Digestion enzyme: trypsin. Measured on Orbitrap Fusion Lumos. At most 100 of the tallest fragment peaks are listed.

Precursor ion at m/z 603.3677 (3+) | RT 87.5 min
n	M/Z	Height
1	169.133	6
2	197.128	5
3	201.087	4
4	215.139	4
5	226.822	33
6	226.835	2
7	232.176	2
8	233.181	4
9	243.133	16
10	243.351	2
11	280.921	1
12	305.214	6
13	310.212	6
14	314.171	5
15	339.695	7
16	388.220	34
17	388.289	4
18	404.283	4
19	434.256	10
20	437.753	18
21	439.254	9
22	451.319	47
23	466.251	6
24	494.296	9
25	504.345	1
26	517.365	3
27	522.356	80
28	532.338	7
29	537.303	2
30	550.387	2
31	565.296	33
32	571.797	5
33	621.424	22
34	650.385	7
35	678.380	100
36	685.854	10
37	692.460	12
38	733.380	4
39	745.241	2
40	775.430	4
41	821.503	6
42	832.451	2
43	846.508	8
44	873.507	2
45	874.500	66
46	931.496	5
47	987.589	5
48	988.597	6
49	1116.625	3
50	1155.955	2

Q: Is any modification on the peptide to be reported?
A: Yes. What should be reported: a TMTpro tag on the N-terminus and a TMTpro tag on K11.

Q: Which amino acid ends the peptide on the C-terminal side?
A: It is lysine (K).

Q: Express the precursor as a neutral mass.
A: In daltons, 1807.081, from (m/z − 1.00728) × 3.

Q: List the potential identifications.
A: [TMTpro]-EMLPVLEAVAK[TMTpro]
Confidence in the match: high

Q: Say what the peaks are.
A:
678.380	b3
522.356	y2
874.500	b5
451.319	y1
565.296	b2
621.424	y3
243.133	int LE
692.460	y4
434.256	b1
439.254	int PVLE
846.508	a5
650.385	a3
310.212	int LPV
169.133	int PV-CO
988.597	b6 isotope
821.503	y5
305.214	tag ion
197.128	int PV
314.171	int LEA
987.589	b6
201.087	int EA
215.139	int LE-CO
775.430	b4
1116.625	b7
537.303	a2
504.345	y2-H2O

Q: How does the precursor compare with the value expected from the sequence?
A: Calculated m/z: 603.3664; error: +2.1 ppm.

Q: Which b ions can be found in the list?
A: b1, b2, b3, b4, b5, b6 and b7.